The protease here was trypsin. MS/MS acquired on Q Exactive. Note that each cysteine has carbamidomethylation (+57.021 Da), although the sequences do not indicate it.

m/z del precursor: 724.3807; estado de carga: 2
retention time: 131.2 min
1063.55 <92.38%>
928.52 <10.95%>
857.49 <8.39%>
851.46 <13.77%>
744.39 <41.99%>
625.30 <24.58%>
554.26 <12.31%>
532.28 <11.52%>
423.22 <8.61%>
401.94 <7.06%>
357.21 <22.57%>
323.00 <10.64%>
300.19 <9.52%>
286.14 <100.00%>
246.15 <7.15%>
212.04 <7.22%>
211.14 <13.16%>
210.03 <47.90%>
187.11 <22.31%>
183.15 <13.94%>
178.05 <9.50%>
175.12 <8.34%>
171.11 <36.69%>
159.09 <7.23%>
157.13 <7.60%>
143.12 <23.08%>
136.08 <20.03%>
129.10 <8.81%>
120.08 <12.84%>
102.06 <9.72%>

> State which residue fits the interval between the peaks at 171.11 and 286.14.
Measured gap 115.03 versus residue mass 115.03: a match to aspartate (D).

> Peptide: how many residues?
It contains 13 residues.

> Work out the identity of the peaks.
423.22	y3
554.26	y4
625.30	y5
851.46	y7
1063.55	y9
532.28	y9 2+
171.11	b2
286.14	b3
129.10	y1-H2O
143.12	a2
102.06	E immonium
120.08	F immonium

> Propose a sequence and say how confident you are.
GLDVPDLLAMFEK
Assignment confidence: high

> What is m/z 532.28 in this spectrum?
Peak at m/z 532.28, assigned y9 2+: the last 9 residues (PDLLAMFEK), charge 2+.

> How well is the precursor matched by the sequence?
From the calculated m/z, 724.3787, an error of +2.8 ppm follows.

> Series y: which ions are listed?
y3, y4, y5, y7 and y9.

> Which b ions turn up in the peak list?
b2 and b3.